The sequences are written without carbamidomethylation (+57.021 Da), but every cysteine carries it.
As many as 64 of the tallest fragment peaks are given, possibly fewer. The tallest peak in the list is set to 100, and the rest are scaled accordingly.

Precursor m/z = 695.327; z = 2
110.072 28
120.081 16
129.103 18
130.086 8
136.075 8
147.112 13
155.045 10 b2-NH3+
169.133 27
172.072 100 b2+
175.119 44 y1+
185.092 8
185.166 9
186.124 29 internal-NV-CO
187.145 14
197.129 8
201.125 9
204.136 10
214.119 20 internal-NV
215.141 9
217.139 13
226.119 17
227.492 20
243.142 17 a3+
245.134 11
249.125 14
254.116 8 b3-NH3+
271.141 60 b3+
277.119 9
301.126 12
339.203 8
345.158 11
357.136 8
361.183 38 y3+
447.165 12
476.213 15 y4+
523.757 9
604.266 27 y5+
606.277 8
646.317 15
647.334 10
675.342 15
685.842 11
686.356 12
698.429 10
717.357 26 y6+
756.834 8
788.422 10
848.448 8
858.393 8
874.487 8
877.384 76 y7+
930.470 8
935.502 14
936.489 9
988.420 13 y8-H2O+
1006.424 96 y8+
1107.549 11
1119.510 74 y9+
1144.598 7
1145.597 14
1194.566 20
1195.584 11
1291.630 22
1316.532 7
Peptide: GNVLECLQDGER
Confidence: 99%
Modifications: only the fixed ones
Formula: C55H92N18O22S
Theoretical neutral mass: 1388.6354 Da
Matched intensity: 53%
Bonds covered: 9 of 11
From protein: Alpha-fetoprotein (AFP, Q3SZ57)
Protein positions: 272-283
Species: Bos taurus

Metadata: The origin of the sample is Bos taurus. Rumen epithelium ground in liquid nitrogen, lysed in urea buffer, reduced, alkylated, acetone precipitated, trypsin digested and C18 desalted. Label-free nanoLC-MS/MS on a C18 column with a Q Exactive HF, data-dependent top-40 HCD. Sample details: strain: Holstein; material: rumen epithelium. The digesting enzyme was trypsin. Which instrument and fragmentation? Q Exactive HF and HCD.